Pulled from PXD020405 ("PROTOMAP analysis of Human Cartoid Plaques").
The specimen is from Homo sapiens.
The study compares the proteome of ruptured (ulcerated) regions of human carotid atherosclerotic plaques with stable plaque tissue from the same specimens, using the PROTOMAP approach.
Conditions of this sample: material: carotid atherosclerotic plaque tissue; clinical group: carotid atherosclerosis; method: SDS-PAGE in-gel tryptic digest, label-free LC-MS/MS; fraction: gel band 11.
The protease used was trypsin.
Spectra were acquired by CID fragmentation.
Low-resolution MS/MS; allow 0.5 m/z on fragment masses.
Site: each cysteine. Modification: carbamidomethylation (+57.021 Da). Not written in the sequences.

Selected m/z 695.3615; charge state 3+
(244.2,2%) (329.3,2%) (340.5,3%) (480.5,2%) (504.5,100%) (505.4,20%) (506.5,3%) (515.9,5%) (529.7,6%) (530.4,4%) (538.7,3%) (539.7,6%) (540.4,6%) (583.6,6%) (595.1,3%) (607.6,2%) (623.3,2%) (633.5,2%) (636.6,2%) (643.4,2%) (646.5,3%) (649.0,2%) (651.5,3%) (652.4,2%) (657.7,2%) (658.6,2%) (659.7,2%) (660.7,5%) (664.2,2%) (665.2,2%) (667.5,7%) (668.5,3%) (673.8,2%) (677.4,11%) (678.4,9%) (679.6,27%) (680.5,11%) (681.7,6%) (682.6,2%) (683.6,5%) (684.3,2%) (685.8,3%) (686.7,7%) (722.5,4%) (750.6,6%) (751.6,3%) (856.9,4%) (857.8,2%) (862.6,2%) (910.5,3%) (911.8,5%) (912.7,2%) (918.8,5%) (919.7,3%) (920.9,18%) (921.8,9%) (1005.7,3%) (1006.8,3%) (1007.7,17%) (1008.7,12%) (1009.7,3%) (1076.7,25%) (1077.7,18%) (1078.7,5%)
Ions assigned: 244.2 is y2, 504.5 is y9++, 583.6 is y11++, 607.6 is b5, 667.5 is b12++, 679.6 is y6, 680.5 is y6 isotope, 722.5 is b6, 750.6 is y7, 910.5 is y8, 920.9 is b17++, 1005.7 is b9, 1007.7 is y9, 1008.7 is y9 isotope, 1076.7 is b10, 1077.7 is b10 isotope
Proposed peptides:
* KTYITDPVSAPCAPPLQPK with an M+1 precursor [0.30]
* KTYITDPVSAPCAPPLQ[+0.9840]PK [0.25]
Observed mass: 2083.063 Da (M+1 peak)